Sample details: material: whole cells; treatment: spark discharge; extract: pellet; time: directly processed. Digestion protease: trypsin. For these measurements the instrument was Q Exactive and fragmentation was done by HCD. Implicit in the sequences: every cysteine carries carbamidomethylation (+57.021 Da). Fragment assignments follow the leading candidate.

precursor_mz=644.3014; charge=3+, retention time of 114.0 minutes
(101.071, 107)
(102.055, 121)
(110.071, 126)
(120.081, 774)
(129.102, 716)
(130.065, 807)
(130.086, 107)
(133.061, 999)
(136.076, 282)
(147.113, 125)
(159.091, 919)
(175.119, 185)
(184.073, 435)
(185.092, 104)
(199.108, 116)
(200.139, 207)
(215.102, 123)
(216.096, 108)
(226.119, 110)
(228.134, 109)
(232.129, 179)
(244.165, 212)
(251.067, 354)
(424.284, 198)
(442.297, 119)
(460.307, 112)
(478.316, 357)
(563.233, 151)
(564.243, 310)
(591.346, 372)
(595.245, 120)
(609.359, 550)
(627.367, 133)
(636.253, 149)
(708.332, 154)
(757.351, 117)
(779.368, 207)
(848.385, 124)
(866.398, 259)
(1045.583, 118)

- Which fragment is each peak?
  133.06  y(1)
232.13  y(2)
228.13  b(2)
595.25  b(5)
708.33  b(6)
779.37  b(7)
866.40  b(8)
757.35  b(14)++
215.10  y(2)-NH3
848.39  b(8)-H2O
200.14  a(2)
185.09  int. SP
216.10  int. TN
110.07  immonium H
120.08  immonium F
159.09  immonium W

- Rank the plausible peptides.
  NLDDHLASPSTTNFWVN - almost certain

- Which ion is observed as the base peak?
  m/z 133.061 is y(1): the last residue (N), charge 1+.

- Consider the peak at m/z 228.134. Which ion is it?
  The signal at m/z 228.134 is annotated b(2): the first 2 residues (NL), charge 1+.